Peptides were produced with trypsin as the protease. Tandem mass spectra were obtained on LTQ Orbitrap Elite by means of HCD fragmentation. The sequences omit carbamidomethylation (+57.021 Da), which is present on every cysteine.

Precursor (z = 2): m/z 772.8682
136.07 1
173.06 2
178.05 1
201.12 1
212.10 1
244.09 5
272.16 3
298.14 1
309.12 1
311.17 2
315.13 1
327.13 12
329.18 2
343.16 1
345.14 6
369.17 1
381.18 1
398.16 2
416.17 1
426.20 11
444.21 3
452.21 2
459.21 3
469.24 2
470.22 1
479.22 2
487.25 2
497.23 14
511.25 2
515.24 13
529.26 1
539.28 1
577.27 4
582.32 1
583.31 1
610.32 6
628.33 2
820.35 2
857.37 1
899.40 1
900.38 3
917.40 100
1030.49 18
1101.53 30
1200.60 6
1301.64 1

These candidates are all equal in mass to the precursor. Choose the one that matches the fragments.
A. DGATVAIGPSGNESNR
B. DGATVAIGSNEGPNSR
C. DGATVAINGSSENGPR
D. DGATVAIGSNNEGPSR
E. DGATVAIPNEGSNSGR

The answer is E. Matches among the b and y ions: 12 for A, 12 for B, 12 for C, 12 for D and 14 for E.

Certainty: firm, 99%
Annotated peaks: 173.06 = b2, 201.12 = int(TV), 212.10 = int(PN), 244.09 = b3, 272.16 = int(ATV), 327.13 = b4-H2O, 329.18 = int(GATV), 345.14 = b4, 426.20 = b5-H2O, 444.21 = b5, 459.21 = y9^2+, 487.25 = a6, 497.23 = b6-H2O, 515.24 = b6, 577.27 = y6, 610.32 = b7-H2O, 628.33 = b7, 820.35 = y8, 899.40 = y9-H2O, 900.38 = y9-NH3, 917.40 = y9, 1030.49 = y10, 1101.53 = y11, 1200.60 = y12, 1301.64 = y13